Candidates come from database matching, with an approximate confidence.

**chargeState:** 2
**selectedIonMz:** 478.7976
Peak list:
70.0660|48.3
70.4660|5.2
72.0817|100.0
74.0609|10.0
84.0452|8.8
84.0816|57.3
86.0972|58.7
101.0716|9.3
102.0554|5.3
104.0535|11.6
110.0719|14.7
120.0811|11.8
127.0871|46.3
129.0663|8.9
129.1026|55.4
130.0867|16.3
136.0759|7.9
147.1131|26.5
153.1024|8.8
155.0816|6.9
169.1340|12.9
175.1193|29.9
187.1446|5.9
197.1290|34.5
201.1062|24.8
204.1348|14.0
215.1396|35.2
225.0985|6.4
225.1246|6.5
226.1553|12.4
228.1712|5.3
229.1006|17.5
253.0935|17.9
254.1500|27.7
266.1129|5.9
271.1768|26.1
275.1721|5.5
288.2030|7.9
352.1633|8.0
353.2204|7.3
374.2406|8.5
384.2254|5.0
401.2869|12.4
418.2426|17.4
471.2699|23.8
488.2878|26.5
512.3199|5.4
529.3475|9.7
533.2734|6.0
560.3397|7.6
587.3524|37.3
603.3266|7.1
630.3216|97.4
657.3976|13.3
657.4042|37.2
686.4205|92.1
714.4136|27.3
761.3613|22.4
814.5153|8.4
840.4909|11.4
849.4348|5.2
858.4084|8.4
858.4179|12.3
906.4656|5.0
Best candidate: VK[Carbamyl]VVNGLGK
Probability correct: 0.65
Close rivals: [Carbamyl]-VKVVNGLGK, 0.25
Too few site-determining ions to place the modification firmly.
Fragment matches for the first candidate: immonium V (72.0817), immonium K-NH3 (84.0816), immonium L/I (86.0972), y1-H2O (129.1026), y1-NH3 (130.0867), y1 (147.1131), y2 (204.1348), b4-H2O^2 (226.1553), b2-NH3 (254.1500), b2 (271.1768), b3-NH3 (353.2204), y4 (374.2406), internal VNGL (384.2254), y5 (488.2878), y6 (587.3524), y7 (686.4205), y8-NH3 (840.4909)

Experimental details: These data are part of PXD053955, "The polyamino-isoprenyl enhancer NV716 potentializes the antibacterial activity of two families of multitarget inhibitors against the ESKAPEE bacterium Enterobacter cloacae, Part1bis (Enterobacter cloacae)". The specimen is from Enterobacter cloacae. Sample conditions: strain: ATCC 23355; material: cell lysate; extract: streptavidin enrichment of click-labelled proteins. Peptides were produced with trypsin as the protease. The instrument was Q Exactive Plus. Where isotope peaks gave a fragment's charge, it was converted to its singly charged m/z.